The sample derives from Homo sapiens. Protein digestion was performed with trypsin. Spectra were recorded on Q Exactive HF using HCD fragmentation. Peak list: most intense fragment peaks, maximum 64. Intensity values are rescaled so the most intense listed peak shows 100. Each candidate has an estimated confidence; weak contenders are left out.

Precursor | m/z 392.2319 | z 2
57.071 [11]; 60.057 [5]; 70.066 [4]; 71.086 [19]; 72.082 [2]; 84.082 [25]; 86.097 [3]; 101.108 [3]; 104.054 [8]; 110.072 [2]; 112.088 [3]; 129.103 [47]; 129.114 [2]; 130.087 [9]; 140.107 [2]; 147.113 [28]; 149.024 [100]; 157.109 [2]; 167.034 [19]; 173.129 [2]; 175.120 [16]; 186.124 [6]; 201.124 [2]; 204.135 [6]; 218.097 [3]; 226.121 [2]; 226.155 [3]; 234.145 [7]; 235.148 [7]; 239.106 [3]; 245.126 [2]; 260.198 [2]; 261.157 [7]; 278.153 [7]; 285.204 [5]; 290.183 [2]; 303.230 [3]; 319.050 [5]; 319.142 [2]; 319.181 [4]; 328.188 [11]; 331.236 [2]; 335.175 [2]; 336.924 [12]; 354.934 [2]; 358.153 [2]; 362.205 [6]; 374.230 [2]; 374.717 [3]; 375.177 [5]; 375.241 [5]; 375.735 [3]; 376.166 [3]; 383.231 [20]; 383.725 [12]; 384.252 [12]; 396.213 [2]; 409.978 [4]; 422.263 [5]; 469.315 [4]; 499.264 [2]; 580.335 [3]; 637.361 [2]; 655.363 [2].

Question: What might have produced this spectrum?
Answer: RKHTGGK
Confidence in the match: 99%
Not ruled out: -

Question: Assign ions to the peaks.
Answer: imm K-NH3 at 84.082, imm K at 101.108, imm H at 110.072, imm R-NH3 at 112.088, y1-H2O at 129.103, a1 at 129.114, y1-NH3 at 130.087, y1 at 147.113, y2-H2O at 186.124, y2 at 204.135, y3 at 261.157, b2 at 285.204, b6++ at 319.181, y4 at 362.205, precursor-H2O++ at 383.231, precursor-NH3++ at 383.725, b3 at 422.263, y5 at 499.264, b5 at 580.335, b6 at 637.361

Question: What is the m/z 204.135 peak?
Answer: The ion at m/z 204.135 is y2, corresponding to the last 2 residues (GK), charge 1+.